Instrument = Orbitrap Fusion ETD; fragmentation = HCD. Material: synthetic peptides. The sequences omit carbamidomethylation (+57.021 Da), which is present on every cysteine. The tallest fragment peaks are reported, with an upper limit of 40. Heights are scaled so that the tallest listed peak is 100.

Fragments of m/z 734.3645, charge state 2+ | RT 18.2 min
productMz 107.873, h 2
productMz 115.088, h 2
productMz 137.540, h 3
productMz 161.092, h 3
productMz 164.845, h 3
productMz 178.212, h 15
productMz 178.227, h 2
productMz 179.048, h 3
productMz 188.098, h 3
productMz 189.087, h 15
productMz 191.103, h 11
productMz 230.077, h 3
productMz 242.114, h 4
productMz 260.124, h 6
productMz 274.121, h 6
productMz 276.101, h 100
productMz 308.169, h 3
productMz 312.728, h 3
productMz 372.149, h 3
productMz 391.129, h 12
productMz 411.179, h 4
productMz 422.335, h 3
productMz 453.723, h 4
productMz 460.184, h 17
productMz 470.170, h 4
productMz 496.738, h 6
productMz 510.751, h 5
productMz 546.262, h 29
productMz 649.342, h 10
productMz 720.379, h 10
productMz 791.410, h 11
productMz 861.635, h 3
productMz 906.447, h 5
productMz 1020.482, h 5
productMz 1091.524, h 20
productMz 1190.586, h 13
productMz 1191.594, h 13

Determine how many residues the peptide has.
Length: 15 residues.

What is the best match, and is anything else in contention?
VAHNQVAADNAVSTA
Reliability: secure

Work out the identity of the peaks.
191.103 y2, 308.169 b3, 649.342 b6, 720.379 b7, 791.410 b8, 906.447 b9, 453.723 b9++, 1020.482 b10, 510.751 b10++, 1091.524 b11, 546.262 b11++, 1190.586 b12, 260.124 y3-H2O, 372.149 int AADN, 1191.594 b12 isotope